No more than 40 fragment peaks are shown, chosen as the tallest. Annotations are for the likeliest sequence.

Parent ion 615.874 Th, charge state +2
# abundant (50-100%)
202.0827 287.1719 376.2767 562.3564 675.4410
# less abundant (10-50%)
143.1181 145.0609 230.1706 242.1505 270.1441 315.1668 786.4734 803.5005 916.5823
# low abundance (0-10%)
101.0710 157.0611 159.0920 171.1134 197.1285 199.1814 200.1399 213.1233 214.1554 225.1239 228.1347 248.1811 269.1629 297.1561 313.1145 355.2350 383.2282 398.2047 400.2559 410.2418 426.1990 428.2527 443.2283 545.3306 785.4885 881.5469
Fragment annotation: 376.2767 (y(1)), 562.3564 (y(2)), 675.4410 (y(3)), 803.5005 (y(4)), 916.5823 (y(5)), 145.0609 (b(2)), 202.0827 (b(3)), 315.1668 (b(4)), 428.2527 (b(5)), 545.3306 (y(2)-NH3), 785.4885 (y(4)-H2O), 786.4734 (y(4)-NH3), 297.1561 (b(4)-H2O), 410.2418 (b(5)-H2O), 287.1719 (a(4)), 400.2559 (a(5)), 143.1181 (GL-CO internal), 171.1134 (GL internal), 214.1554 (LQ-CO internal), 228.1347 (GGL internal), 242.1505 (LQ internal), 355.2350 (LLQ internal), 101.0710 (imm(Q)), 159.0920 (imm(W)), 230.1706 (tag ion)
Peptide call: SGGLLQLWK(+229.16) (high)
Chemical formula: C55[13C]4H96N13[15N]O14
Calculated mass: 1229.7335 Da
Intensity explained: 90%
Cleavages seen: 7 of 8
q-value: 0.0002
From protein: Pleckstrin homology-like domain family A member 3 (Phlda3, Q9WV95)
Protein's organism: Mus musculus
Residues the ladder does not order: S1-G2

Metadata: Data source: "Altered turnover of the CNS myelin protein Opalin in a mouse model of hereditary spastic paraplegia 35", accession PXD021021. The sample derives from Mus musculus. Conditions of this sample: material: brain myelin; mixed conditions: wild type and FA2H knockout at 6, 13 and 17 months. Protease used: trypsin. These spectra were measured on LTQ Orbitrap Velos. Where isotope peaks gave a fragment's charge, it was converted to its singly charged m/z.